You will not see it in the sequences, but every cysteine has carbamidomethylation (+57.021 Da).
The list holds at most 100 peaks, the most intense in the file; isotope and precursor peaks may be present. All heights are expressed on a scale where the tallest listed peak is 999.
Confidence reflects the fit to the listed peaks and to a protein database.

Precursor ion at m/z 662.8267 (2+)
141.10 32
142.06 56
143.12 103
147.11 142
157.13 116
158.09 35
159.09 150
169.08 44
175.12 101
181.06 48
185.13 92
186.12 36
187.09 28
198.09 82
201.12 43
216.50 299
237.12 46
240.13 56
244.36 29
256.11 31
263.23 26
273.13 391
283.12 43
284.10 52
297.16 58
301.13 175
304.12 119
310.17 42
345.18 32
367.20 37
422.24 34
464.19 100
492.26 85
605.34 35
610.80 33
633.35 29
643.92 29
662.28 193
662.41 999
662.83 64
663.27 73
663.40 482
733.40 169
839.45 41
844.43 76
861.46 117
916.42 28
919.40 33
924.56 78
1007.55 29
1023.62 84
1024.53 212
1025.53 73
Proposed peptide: NWYQGAICGKK
Est. probability: 0.99
Precursor mass error: -0.4 ppm; Observed mass: 1323.639 Da; Residues whose order the peaks leave open: N1-W2, G5-A6, C8-K10
Fragment assignments: 273.13 [a2+], 1024.53 [y9+], 301.13 [b2+], 733.40 [y7+], 159.09 [imm. W], 147.11 [y1+], 861.46 [y8+], 157.13 [internal-AI-CO], 464.19 [b3+], 185.13 [internal-AI], 492.26 [y4+], 844.43 [y8-NH3+], 1025.53 [y9+ isotope], 662.83 [precursor++], 284.10 [b2-NH3+], 283.12 [b2-H2O+], 186.12 [internal-GK], 605.34 [y5+]

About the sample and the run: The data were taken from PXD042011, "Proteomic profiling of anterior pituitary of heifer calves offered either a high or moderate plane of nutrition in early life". The biological source of the sample is Bos taurus. The digesting enzyme was trypsin. Acquisition: HCD on Q Exactive HF.